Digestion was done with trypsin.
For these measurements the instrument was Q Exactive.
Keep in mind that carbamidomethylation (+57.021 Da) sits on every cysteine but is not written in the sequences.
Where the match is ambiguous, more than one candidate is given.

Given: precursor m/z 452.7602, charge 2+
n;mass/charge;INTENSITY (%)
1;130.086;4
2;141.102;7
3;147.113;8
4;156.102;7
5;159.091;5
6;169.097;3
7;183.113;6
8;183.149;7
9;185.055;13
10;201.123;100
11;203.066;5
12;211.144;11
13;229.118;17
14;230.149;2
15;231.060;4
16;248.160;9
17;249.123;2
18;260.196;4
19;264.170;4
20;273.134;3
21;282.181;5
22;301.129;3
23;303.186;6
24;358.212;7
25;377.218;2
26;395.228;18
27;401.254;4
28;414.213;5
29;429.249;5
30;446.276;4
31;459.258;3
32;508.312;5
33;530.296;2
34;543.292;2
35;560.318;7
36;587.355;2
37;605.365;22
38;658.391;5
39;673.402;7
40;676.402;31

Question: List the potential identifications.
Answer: DIAPLFTK (99%)

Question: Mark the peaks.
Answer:
y1: 147.113
y2: 248.160
y3: 395.228
y4: 508.312
y5: 605.365
y5²⁺: 303.186
y6: 676.402
b2: 229.118
y1-NH3: 130.086
y2-H2O: 230.149
y3-H2O: 377.218
y5-H2O: 587.355
y6-H2O: 658.391
a2: 201.123
internal AP-CO: 141.102
internal AP: 169.097
internal PL-CO: 183.149
internal PL: 211.144
internal FT: 249.123
internal IAP: 282.181
internal PLF: 358.212
internal APLF: 429.249
internal PLFT: 459.258

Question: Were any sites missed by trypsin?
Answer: Zero.